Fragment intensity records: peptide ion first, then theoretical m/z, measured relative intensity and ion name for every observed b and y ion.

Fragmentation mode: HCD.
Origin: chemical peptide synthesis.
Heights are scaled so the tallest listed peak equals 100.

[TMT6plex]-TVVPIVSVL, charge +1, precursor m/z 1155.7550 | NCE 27
331.218 4% [b1], 430.286 19% [b2],
529.355 100% [b3], 626.407 3% [b4],
627.408 13% [y6], 726.476 3% [y7],
739.492 21% [b5], 838.560 28% [b6],
925.592 13% [b7], 1024.660 15% [b8]

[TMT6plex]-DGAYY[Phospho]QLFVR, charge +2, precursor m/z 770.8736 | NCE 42
175.119 100% [y1], 274.187 25% [y2],
345.197 60% [b1], 402.219 22% [b2],
421.256 21% [y3], 473.256 46% [b3],
534.340 10% [y4], 636.319 75% [b4],
662.398 6% [y5], 879.349 24% [b5],
905.428 3% [y6], 1007.407 28% [b6],
1068.491 3% [y7], 1120.491 7% [b7],
1139.529 4% [y8], 1196.550 20% [y9],
1366.628 4% [b9]

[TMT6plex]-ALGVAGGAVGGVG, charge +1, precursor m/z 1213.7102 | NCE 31
289.151 2% [y4], 301.207 39% [b1],
388.219 3% [y5], 414.291 46% [b2],
471.313 62% [b3], 570.381 98% [b4],
573.299 2% [y8], 641.418 80% [b5],
644.336 3% [y9], 698.440 32% [b6],
755.461 50% [b7], 800.426 2% [y11],
826.498 100% [b8], 913.510 2% [y12],
925.567 68% [b9], 982.588 23% [b10],
1039.610 30% [b11], 1138.678 25% [b12]

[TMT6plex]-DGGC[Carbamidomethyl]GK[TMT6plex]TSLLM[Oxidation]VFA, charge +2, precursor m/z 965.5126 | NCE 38
237.123 20% [y2], 345.197 49% [b1],
402.219 7% [b2], 459.240 7% [b3],
567.802 19% [b7²⁺], 596.311 3% [y5],
611.319 83% [b8²⁺], 619.271 7% [b4],
667.861 100% [b9²⁺], 676.292 3% [b5],
724.403 84% [b10²⁺], 797.920 13% [b11²⁺],
847.455 3% [b12²⁺], 1033.550 3% [b6],
1134.598 3% [b7], 1221.630 4% [b8],
1334.714 4% [b9], 1447.798 3% [b10]

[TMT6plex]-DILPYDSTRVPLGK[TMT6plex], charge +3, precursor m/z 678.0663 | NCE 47
322.221 2% [y4²⁺], 345.197 100% [b1],
376.276 7% [y1], 433.297 19% [y2],
458.281 37% [b2], 543.845 4% [y8²⁺],
546.381 7% [y3], 571.365 27% [b3],
643.434 18% [y4], 731.417 1% [y11²⁺],
742.502 2% [y5], 831.481 1% [b5],
946.508 3% [b6]

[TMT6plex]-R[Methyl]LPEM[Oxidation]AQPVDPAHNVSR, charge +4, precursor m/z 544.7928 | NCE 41
175.119 82% [y1], 200.647 3% [b1²⁺],
257.189 2% [b2²⁺], 262.151 11% [y2],
306.664 76% [y5²⁺], 332.174 43% [y9³⁺],
342.183 14% [y6²⁺], 361.219 28% [y3],
370.237 17% [b4²⁺], 390.709 31% [y7²⁺],
400.287 7% [b1], 443.755 17% [b5²⁺],
448.223 7% [y8²⁺], 475.262 100% [y4],
479.273 34% [b6²⁺], 513.371 3% [b2],
543.302 84% [b7²⁺], 591.829 7% [b8²⁺],
610.313 65% [y11²⁺], 612.321 54% [y5],
641.363 3% [b9²⁺], 683.358 100% [y6],
698.876 32% [b10²⁺], 739.466 4% [b4],
747.403 2% [b11²⁺], 780.411 25% [y7],
782.921 2% [b12²⁺], 895.438 6% [y8],
957.539 2% [b6], 1085.598 6% [b7]